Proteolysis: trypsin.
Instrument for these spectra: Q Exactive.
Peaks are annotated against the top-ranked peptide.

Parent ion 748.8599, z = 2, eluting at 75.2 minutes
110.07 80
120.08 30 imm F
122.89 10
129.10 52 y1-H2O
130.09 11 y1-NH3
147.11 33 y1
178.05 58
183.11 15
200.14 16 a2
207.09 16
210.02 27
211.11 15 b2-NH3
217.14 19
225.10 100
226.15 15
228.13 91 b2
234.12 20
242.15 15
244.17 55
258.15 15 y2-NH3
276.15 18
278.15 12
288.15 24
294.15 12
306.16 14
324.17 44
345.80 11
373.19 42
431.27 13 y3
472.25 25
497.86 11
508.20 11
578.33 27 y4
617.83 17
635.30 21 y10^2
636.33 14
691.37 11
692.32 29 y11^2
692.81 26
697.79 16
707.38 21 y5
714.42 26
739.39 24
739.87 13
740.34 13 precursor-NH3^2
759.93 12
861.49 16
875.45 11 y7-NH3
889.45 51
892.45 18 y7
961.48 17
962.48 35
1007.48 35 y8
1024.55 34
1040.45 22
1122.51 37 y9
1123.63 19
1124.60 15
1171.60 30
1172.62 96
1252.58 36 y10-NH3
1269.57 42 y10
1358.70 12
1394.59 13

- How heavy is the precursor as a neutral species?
  The value is 1495.705 Da, the product of (m/z − 1.00728) and 2.

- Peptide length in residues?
  12 residues in total.

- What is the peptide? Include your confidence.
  {"INFDDNAEFRQK": 0.99}